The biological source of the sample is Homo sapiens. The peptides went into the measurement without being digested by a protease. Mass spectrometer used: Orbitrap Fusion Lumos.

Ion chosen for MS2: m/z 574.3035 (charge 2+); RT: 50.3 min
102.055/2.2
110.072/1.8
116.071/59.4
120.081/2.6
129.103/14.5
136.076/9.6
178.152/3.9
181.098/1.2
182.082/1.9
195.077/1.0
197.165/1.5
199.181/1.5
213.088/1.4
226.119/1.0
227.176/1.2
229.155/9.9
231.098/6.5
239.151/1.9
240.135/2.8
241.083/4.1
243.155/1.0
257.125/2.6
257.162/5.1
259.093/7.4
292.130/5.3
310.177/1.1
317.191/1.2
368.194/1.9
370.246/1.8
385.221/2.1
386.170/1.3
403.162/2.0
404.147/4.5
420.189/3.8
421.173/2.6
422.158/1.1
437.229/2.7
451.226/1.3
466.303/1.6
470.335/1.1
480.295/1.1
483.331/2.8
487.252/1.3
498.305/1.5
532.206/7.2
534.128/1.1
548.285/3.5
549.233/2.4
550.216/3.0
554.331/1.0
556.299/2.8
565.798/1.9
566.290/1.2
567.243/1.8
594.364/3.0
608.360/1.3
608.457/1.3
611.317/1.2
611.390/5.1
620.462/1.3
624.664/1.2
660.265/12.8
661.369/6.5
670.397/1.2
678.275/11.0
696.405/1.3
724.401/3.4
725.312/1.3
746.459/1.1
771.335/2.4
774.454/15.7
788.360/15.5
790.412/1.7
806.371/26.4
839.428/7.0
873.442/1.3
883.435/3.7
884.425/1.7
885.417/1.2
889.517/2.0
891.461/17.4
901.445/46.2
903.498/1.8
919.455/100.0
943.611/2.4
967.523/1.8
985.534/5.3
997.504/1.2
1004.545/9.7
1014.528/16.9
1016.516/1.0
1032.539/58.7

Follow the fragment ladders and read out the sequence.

Precursor m/z = 574.3035, charge = 2+, neutral mass = 1146.592 Da.

The y ions, taken from the C-terminus, build up from water plus a proton (19.018):
y1 116.071: +97.053 = P
y2 229.155: +113.084 = L/I
y4 470.335: +241.180 = a gap that may be K + L/I (this step gives no order)
y ion 889.517: +419.182 = a gap of unknown composition
The last y ion falls 258.08 short of MH+, which corresponds to possibly E + E

b ladder from the N-terminus, baseline proton = 1.007:
b2 259.093: +258.086 = possibly E + E
b3 422.158: +163.065 = Y
b4 550.216: +128.058 = Q
b5 678.275: +128.059 = Q
b6 806.371: +128.096 = K
b7 919.455: +113.084 = L/I
b8 1032.539: +113.084 = L/I
From the last b ion to the whole peptide (MH+ - H2O): 97.05 = P

Together the steps give <gap 258.086>YQQKLLP, with each open stretch written as its mass. L = Leu or Ile.

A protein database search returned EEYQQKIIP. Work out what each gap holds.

258.086 Da is EE, whose residues add up to 258.085.
Total: 1146.592 Da calculated, 1146.592 Da from the precursor.

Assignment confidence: 99%
Matched peaks: b7 919.455; y1 116.071; b8 1032.539; b7-H2O 901.445; b6 806.371; a7 891.461; b8-H2O 1014.528; b6-H2O 788.360; b5-H2O 660.265; b5 678.275; y2 229.155; a8 1004.545; imm. Y 136.076; b2 259.093; b4-H2O 532.206; a2 231.098; internal YQ 292.130; internal QK 257.162; b3-H2O 404.147; b2-H2O 241.083; internal YQQ 420.189; internal YQQK 548.285; b4 550.216; internal QKII 483.331; internal QQ 257.125; internal EYQ 421.173; internal EYQQ 549.233; a1 102.055; internal QQK 385.221; internal EYQ-H2O 403.162; y7 889.517; parent-NH3²⁺ 565.798; internal QKI 370.246; internal QQKI 498.305; internal II-CO 199.181; b7-H2O²⁺ 451.226; internal II 227.176; y4 470.335; b3 422.158